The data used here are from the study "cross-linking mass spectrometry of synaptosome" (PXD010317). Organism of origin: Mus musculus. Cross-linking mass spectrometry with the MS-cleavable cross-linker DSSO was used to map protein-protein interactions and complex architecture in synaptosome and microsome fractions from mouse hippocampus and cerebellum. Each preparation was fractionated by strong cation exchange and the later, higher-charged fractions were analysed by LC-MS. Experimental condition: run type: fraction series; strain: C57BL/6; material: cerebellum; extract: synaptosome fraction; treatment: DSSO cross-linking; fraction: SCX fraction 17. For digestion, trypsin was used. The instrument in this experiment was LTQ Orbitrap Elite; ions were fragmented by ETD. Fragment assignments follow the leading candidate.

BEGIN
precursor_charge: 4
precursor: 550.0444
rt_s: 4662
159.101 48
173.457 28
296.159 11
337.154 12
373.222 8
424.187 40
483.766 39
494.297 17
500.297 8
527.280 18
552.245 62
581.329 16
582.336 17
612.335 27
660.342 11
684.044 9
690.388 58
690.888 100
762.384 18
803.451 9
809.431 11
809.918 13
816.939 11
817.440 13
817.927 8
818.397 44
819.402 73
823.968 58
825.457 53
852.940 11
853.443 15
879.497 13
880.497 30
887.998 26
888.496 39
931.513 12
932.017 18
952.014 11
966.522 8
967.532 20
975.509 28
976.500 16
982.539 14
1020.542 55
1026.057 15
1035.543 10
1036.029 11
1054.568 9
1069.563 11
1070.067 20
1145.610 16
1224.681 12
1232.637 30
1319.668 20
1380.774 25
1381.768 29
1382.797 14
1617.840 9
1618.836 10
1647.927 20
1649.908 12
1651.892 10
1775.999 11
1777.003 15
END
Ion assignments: 819.402 c8; 552.245 c5; 690.388 z13 2+; 823.968 z16 2+; 1020.542 c20 2+; 159.101 z1; 818.397 c8-H; 424.187 c4; 483.766 z9 2+; 888.496 z17 2+ isotope; 880.497 z8+H; 1232.637 c12; 1381.768 z13+H isotope; 975.509 c9; 612.335 z12 2+; 887.998 z17 2+; 1380.774 z13+H; 967.532 z9+H; 1319.668 c13; 1647.927 z16+H; 932.017 z18 2+ isotope; 762.384 c7; 527.280 z10 2+; 494.297 z4; 582.336 z5+H; 1145.610 c11; 581.329 z5; 853.443 c17 2+ isotope; 1777.003 z17+H isotope; 982.539 y9; 879.497 z8; 337.154 c3; 931.513 z18 2+; 809.431 c16 2+; 660.342 c13 2+; 1775.999 z17+H; 852.940 c17 2+; 296.159 z2; 952.014 c19 2+; 1618.836 c16 isotope; 684.044 z20 3+; 1054.568 z10+H; 1617.840 c16; 966.522 z9
Proposed peptide: MSTSQIPGRVASSGLQSVVHR
Confidence: 99%
Elemental formula: C91H157N31O30S
Calculated mass: 2196.1433 Da
Share of listed intensity explained: 74%
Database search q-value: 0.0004
Taxon: Mus musculus